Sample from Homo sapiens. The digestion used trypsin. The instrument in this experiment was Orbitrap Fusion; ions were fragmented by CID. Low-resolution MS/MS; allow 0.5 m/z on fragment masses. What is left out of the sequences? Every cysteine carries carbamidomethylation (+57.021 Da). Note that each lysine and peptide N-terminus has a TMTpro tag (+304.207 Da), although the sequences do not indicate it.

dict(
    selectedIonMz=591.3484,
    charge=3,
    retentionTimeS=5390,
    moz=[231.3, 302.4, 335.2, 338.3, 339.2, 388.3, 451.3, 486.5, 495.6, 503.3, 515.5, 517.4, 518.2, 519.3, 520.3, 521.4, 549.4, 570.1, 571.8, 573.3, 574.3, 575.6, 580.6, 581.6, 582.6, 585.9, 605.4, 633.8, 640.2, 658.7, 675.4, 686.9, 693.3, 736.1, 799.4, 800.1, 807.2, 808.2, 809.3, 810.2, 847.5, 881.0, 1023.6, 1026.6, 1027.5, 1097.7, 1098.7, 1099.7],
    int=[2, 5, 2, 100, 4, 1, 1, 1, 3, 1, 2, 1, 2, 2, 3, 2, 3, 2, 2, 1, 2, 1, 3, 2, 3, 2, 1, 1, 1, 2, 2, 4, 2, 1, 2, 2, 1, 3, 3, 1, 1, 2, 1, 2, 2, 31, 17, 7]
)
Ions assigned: 338.3 b3 2+, 1097.7 y9, 1098.7 y9 isotope, 549.4 y9 2+, 518.2 b6 2+
Matches:
* RVDPVYIHLAER - 0.65